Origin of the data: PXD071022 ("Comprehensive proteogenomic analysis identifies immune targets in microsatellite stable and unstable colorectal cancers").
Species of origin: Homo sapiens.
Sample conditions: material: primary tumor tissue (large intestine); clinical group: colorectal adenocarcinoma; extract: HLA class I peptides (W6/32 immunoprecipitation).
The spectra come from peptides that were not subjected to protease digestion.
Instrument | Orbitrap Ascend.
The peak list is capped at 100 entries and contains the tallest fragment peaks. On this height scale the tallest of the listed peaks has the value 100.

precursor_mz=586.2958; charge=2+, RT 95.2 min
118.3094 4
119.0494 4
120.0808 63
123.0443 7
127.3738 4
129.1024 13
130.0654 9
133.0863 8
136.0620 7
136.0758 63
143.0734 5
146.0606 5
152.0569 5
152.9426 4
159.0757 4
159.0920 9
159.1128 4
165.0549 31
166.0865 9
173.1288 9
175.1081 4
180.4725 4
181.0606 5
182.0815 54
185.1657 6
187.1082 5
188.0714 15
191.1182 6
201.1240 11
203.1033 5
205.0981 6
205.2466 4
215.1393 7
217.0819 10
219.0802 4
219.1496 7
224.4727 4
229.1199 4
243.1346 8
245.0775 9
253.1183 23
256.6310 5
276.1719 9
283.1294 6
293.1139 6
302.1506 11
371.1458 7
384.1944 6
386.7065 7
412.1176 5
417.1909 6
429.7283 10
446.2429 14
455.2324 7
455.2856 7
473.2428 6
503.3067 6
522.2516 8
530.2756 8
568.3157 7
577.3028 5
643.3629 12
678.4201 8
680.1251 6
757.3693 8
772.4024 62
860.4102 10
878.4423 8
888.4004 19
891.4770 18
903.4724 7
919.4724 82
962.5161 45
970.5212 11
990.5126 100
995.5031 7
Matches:
#1 MERLIEFAY (secure, 99%)
Modifications: none
Calculated mass: 1170.5743 Da
Error: +2.3 ppm
Cleavages seen: 6 of 8
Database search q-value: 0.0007
Protein: Kelch-like ECH-associated protein 1 (KEAP1, Q14145)
Species: Homo sapiens
Precursor neutral mass: 1170.577 Da
Assignments:
mz,ion
120.0808,immonium F
136.0758,immonium Y
182.0815,y1
215.1393,int(IE-CO)
243.1346,int(IE)
253.1183,y2
386.7065,b6++
417.1909,b3
530.2756,b4
643.3629,b5
772.4024,b6
891.4770,a7
919.4724,b7
962.5161,a8
990.5126,b8